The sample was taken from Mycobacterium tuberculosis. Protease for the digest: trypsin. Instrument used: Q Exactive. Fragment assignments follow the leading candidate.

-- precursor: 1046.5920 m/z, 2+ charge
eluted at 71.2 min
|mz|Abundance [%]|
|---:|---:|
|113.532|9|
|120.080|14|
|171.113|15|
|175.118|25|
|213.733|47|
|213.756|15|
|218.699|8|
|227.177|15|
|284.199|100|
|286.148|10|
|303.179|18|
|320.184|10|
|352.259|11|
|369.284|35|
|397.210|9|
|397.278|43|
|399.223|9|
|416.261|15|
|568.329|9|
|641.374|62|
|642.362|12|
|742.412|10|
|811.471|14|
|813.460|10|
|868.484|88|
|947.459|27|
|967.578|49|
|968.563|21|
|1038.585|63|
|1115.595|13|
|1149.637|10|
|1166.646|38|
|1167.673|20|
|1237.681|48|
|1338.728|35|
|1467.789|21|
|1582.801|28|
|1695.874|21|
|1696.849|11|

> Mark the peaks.
y1: 175.118
y2: 303.179
y3: 416.261
y6: 641.374
y8: 811.471
y9: 868.484
y10: 967.578
y11: 1038.585
y12: 1166.646
y13: 1237.681
y15: 1467.789
y16: 1582.801
y17: 1695.874
b2: 171.113
b3: 284.199
b4: 397.278
b14: 1338.728
y2-NH3: 286.148
y12-NH3: 1149.637
a4: 369.284

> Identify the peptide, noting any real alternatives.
{"IGLLLDETAQAVGGLGPALQR": "99%"}

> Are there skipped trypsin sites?
Count: 0.

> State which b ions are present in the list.
b2, b3, b4 and b14.